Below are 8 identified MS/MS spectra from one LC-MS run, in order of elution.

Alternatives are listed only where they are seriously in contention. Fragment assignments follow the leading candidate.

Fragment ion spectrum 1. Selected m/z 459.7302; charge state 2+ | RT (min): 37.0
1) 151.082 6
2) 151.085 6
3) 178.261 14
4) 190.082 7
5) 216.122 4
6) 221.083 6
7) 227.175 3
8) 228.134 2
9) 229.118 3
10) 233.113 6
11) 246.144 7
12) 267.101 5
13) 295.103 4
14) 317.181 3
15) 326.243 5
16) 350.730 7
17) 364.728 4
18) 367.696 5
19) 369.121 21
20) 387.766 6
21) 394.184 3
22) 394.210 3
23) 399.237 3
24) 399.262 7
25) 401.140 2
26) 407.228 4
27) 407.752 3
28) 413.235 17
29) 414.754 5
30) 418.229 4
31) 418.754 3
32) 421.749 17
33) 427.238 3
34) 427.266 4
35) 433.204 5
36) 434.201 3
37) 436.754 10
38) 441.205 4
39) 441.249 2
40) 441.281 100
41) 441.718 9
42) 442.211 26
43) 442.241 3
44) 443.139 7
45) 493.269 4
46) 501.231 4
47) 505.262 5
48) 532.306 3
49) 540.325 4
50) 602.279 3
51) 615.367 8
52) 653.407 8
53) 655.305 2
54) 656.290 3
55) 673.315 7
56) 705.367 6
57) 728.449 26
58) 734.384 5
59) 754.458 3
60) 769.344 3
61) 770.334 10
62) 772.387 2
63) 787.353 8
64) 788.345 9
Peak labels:
b8-NH3: 770.334
b8: 787.353
y2: 246.144
b7: 673.315
y5: 505.262
y4: 418.229
b5: 501.231
b7-NH3: 656.290
b8-H2O: 769.344
b2: 229.118
y3: 317.181
b6: 602.279
y2-H2O: 228.134
y8-NH3: 772.387
b7-H2O: 655.305
Candidate: EVANSTANL (confidence 85%)
Calculated mass: 917.4454 Da
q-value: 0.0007

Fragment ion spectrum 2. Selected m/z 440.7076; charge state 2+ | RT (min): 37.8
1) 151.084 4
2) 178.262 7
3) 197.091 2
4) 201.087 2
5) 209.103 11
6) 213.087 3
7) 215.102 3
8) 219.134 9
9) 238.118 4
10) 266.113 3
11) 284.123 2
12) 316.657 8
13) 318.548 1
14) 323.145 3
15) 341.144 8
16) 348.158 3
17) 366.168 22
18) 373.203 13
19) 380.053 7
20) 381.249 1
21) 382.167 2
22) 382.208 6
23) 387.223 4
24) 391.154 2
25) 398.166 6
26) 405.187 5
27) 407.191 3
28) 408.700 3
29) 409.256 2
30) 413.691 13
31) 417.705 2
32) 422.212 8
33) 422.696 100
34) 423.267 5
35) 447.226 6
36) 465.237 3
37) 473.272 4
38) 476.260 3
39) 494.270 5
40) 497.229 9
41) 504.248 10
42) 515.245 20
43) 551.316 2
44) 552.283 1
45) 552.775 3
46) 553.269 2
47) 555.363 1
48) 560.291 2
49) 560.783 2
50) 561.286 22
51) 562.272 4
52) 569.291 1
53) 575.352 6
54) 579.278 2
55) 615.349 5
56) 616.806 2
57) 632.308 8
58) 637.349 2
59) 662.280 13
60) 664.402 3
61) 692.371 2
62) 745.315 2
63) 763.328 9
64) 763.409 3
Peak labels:
y3: 366.168
b6: 515.245
b7: 662.280
y5-H2O: 504.248
y2: 219.134
b8: 763.328
b6-H2O: 497.229
b4-H2O: 341.144
y7-H2O: 632.308
y4-H2O: 447.226
b5-H2O: 398.166
y3-H2O: 348.158
b2-H2O: 213.087
y4: 465.237
b8-H2O: 745.315
b3-H2O: 284.123
y6: 579.278
Candidate: ETAGGVM[Oxidation]TV (confidence 99%)
Calculated mass: 879.4008 Da
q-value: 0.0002
From protein: Heat shock cognate 71 kDa protein (HSPA8, P11142)
Position in protein: 404-412

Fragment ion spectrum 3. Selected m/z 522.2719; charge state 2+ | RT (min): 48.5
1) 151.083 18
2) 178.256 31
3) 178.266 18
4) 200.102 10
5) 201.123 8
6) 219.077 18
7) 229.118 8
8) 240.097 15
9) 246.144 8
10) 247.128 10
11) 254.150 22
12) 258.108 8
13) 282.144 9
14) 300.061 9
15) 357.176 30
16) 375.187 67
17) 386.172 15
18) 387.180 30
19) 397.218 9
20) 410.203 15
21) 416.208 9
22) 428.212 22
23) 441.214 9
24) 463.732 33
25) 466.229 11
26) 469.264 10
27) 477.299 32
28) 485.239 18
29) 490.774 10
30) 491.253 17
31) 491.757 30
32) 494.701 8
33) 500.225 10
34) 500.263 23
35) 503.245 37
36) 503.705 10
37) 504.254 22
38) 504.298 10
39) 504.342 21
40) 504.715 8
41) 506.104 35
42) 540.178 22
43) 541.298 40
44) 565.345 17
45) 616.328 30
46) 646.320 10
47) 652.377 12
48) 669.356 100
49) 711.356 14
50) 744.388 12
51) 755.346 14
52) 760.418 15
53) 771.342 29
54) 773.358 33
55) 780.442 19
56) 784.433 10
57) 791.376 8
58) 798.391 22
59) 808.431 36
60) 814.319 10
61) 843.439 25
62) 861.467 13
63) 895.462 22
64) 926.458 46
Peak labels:
b6: 669.356
y3: 375.187
b8: 926.458
b5: 541.298
y4: 503.245
y3-H2O: 357.176
y5: 616.328
b4: 428.212
b7: 798.391
y4-H2O: 485.239
b4-H2O: 410.203
y6: 744.388
b3-H2O: 282.144
y2: 246.144
a2: 201.123
b2: 229.118
Candidate: EVAQLQEQV (confidence 98%)
Calculated mass: 1042.5295 Da
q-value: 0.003
From protein: Liprin-beta-2 (PPFIBP2, Q8ND30)
Position in protein: 239-247

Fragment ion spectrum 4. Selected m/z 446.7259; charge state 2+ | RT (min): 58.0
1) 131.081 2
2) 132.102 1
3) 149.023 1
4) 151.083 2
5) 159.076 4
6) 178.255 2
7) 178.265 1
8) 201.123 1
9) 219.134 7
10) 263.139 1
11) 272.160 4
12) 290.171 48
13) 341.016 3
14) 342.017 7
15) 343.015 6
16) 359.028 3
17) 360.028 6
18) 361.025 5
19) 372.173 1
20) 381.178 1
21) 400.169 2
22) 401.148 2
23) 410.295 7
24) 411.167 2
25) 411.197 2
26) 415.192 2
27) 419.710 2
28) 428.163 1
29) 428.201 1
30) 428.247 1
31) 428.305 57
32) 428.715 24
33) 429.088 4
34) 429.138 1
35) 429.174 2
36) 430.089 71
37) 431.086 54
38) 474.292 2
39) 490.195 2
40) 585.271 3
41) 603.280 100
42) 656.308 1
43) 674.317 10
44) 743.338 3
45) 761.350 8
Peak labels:
b6: 603.280
y3: 290.171
b7: 674.317
b8: 761.350
y2: 219.134
int. AS: 159.076
y3-H2O: 272.160
b8-H2O: 743.338
b6-H2O: 585.271
int. AS-CO: 131.081
y5: 474.292
b4-H2O: 401.148
b5: 490.195
b7-H2O: 656.308
y1: 132.102
y2-H2O: 201.123
Candidate: EAAM[Oxidation]AIASL (confidence 90%); M[Oxidation]NIDIASI (confidence 5%)
The evidence is split between these peptides.
Calculated mass: 891.4372 Da
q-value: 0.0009

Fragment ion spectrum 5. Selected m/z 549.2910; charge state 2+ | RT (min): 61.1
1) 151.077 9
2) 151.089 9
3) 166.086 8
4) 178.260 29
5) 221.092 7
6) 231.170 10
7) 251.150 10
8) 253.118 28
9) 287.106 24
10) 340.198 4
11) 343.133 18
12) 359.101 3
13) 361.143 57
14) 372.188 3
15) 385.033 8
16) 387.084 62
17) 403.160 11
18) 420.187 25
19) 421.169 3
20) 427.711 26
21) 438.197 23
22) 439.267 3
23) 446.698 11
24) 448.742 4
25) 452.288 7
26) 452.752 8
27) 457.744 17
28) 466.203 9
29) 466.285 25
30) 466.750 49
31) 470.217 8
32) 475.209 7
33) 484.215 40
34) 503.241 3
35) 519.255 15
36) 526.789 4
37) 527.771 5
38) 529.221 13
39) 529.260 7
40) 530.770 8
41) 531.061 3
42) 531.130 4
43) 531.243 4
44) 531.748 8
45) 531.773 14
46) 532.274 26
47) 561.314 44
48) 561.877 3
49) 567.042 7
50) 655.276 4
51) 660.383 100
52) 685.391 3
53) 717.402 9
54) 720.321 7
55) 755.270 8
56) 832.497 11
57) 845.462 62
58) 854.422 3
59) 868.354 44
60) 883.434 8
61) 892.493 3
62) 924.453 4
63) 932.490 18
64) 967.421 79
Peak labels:
b6: 660.383
b8: 845.462
b9^2: 466.750
b5: 561.314
y2: 253.118
y4-H2O: 420.187
y4: 438.197
b9: 932.490
b9-H2O^2: 457.744
y5-H2O: 519.255
b7: 717.402
y1: 166.086
y9-NH3: 924.453
y4-NH3: 421.169
int. VGQS: 372.188
Candidate: RSFGLVGQSF (confidence 99%)
Calculated mass: 1096.5665 Da
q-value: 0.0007
From protein: Gamma-tubulin complex component 3 (TUBGCP3, Q96CW5)
Position in protein: 315-324

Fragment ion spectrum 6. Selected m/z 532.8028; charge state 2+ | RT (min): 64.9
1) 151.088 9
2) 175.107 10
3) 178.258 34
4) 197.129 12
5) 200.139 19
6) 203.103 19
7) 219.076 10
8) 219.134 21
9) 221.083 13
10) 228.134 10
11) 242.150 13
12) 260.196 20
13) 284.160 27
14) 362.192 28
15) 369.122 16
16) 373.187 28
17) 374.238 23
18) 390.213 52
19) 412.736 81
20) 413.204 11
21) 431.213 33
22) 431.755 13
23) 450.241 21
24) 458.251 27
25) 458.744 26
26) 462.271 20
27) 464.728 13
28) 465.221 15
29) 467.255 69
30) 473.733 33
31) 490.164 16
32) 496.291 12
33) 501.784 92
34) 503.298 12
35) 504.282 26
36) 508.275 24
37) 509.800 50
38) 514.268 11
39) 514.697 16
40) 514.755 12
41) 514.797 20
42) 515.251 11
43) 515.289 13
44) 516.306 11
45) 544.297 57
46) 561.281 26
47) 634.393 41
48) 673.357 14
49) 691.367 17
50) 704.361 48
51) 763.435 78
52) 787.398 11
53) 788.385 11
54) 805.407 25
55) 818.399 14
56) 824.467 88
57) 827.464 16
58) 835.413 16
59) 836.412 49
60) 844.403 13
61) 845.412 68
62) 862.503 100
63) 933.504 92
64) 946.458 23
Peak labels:
y7: 862.503
b8: 933.504
y6: 763.435
b8^2: 467.255
b5: 544.297
int. FNK: 390.213
y5: 634.393
b4: 431.213
b3-H2O: 284.160
b8-H2O^2: 458.251
b8-NH3^2: 458.744
y4-NH3: 504.282
b7: 805.407
y3: 374.238
y2: 260.196
b2: 203.103
b6: 691.367
b6-H2O: 673.357
y7^2: 431.755
y4-H2O: 503.298
b7-NH3: 788.385
b4-H2O: 413.204
a5: 516.306
b7-H2O: 787.398
a2: 175.107
Candidate: TTVEIFNKL (confidence 99%)
Calculated mass: 1063.5914 Da
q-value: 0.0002
From protein: Vacuolar protein sorting-associated protein 35 (VPS35, Q96QK1)
Position in protein: 375-383

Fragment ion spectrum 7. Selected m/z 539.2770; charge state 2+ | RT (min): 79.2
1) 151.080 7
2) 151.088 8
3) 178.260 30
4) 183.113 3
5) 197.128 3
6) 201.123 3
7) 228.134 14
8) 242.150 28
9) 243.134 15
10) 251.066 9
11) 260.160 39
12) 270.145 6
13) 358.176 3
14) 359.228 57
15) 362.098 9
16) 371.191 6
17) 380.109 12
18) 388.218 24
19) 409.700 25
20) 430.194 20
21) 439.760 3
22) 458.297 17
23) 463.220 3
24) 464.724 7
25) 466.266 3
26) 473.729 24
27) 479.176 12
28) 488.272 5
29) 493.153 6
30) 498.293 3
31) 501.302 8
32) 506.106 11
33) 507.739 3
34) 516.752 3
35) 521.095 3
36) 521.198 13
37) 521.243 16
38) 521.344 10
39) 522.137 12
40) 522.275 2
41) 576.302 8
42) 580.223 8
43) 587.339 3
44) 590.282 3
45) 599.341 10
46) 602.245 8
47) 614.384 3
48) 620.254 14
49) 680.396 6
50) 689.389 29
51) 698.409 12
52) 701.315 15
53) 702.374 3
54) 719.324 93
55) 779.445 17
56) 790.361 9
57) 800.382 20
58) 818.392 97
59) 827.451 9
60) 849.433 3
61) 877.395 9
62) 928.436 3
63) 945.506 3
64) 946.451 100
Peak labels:
b8: 946.451
b7: 818.392
b6: 719.324
y3: 359.228
y2: 260.160
y2-H2O: 242.150
b7-H2O: 800.382
y4: 458.297
b6-H2O: 701.315
y2-NH3: 243.134
b5: 620.254
int. VQ: 228.134
b5-H2O: 602.245
y7: 849.433
b3-H2O: 358.176
y5: 587.339
b8-H2O: 928.436
a2: 201.123
Candidate: EVFDEVVQI (confidence 99%)
Calculated mass: 1076.5390 Da
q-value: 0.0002
From protein: UMP-CMP kinase (CMPK1, P30085)
Position in protein: 183-191

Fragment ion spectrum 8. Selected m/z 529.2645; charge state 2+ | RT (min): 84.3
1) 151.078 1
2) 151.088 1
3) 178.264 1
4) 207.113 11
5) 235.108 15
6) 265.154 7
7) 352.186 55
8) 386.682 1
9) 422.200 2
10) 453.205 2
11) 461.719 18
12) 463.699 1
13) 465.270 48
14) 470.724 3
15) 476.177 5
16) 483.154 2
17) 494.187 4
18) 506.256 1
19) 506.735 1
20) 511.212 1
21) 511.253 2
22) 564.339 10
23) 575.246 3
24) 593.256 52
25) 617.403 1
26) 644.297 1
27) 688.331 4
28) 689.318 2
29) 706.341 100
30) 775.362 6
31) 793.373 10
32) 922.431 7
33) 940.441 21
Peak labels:
b6: 706.341
y3: 352.186
b5: 593.256
y4: 465.270
b8: 940.441
int. SF: 235.108
int. SF-CO: 207.113
y5: 564.339
b7: 793.373
b8-H2O: 922.431
y2: 265.154
b7-H2O: 775.362
b4-H2O: 476.177
b4: 494.187
b6-H2O: 688.331
b5-H2O: 575.246
b6-NH3: 689.318
Candidate: DQSYVISFV (confidence 99%)
Calculated mass: 1056.5128 Da
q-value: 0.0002
From protein: Long-chain-fatty-acid--CoA ligase 4 (ACSL4, O60488)
Position in protein: 608-616

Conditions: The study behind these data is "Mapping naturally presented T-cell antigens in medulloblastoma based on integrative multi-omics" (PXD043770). Sample: Homo sapiens. Tissue lysed in CHAPS buffer; HLA-I (W6/32) and HLA-II (Tü39/L243) immunoaffinity purification, TFA elution, ultrafiltration; some ZipTip C18 desalted, others direct injection; label-free DDA on Orbitrap Fusion Lumos. The sample: material: brain tumor tissue; clinical group: medulloblastoma; extract: HLA class I immunoprecipitation (W6/32). Protease digestion: not performed. Spectra from Orbitrap Fusion Lumos, fragmentation method CID.